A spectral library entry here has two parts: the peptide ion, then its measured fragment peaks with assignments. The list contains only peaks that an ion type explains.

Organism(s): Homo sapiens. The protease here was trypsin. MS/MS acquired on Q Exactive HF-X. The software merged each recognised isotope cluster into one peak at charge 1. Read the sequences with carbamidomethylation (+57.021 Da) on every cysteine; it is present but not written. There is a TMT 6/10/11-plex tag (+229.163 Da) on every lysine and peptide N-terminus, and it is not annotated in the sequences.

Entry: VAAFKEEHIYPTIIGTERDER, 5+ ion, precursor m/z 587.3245
[
110.07 / 73 <Imm-H>
120.08 / 21 <Imm-F>
136.08 / 13 <Imm-Y>
175.12 / 11 <y_1>
230.17 / 37 <tag ion>
304.16 / 36 <y_2>
471.31 / 5 <b_3>
845.37 / 5 <y_7-NH3>
975.64 / 12 <b_5>
1088.57 / 6 <y_9>
1104.68 / 19 <b_6>
1189.62 / 12 <y_10>
1205.72 / 24 <a_7>
1233.72 / 100 <b_7>
1286.67 / 48 <y_11>
1342.79 / 26 <a_8>
1370.78 / 91 <b_8>
1449.73 / 22 <y_12>
]
Chance of being right: 0.99

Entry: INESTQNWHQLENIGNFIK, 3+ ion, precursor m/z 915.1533
[
110.07 / 27 <Imm-H>
120.08 / 15 <Imm-F>
159.09 / 18 <Imm-W>
230.17 / 100 <tag ion>
343.25 / 18 <b_1>
376.28 / 50 <y_1>
489.36 / 16 <y_2>
807.49 / 20 <y_5>
902.48 / 8 <b_6>
1016.52 / 17 <b_7>
1163.66 / 7 <y_8>
1174.60 / 8 <a_8>
1202.60 / 15 <b_8>
1339.66 / 9 <b_9>
1467.72 / 21 <b_10>
]
Chance of being right: 0.99

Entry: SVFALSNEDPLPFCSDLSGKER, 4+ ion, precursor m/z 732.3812
[
112.09 / 4 <Imm-R-NH3>
120.08 / 21 <Imm-F>
158.09 / 5 <y_1-NH3>
175.12 / 24 <y_1>
230.17 / 100 <tag ion>
272.16 / 5 <int. ALS>
317.20 / 8 <b_1>
416.27 / 13 <b_2>
563.34 / 23 <b_3>
634.38 / 36 <b_4>
747.46 / 11 <b_5>
918.56 / 14 <y_6>
1120.61 / 4 <y_8>
1280.64 / 11 <y_9>
1427.72 / 11 <y_10>
1481.80 / 8 <b_12-H2O>
1524.77 / 36 <y_11>
]
Chance of being right: 0.99